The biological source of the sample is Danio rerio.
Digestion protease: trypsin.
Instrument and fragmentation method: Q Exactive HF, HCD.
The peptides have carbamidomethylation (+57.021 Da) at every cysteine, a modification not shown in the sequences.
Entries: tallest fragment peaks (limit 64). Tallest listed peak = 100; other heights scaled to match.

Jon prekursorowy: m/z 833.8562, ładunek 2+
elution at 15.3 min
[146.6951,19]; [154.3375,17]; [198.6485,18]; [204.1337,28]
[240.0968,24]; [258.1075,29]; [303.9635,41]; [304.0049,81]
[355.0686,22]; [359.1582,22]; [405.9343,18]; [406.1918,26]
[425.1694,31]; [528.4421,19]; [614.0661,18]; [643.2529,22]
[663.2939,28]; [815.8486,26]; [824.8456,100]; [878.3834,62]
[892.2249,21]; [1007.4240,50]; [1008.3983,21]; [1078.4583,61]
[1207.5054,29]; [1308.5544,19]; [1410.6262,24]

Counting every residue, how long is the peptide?
Length: 15 residues.

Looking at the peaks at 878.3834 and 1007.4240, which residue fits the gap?
Delta = 129.0406; match: glutamate (E) (residue mass 129.0426).

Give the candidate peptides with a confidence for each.
  QETTEAESQEQSDGK (secure)

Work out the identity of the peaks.
* 204.1337 = y2
* 240.0968 = b2-H2O
* 258.1075 = b2
* 359.1582 = b3
* 406.1918 = y4
* 643.2529 = b6-NH3
* 663.2939 = y6
* 824.8456 = parent-H2O²⁺
* 878.3834 = y8
* 1007.4240 = y9
* 1078.4583 = y10
* 1207.5054 = y11
* 1308.5544 = y12

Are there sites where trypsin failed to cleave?
No, none.

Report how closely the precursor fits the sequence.
Calculated m/z 833.8556 implies an error of +0.8 ppm.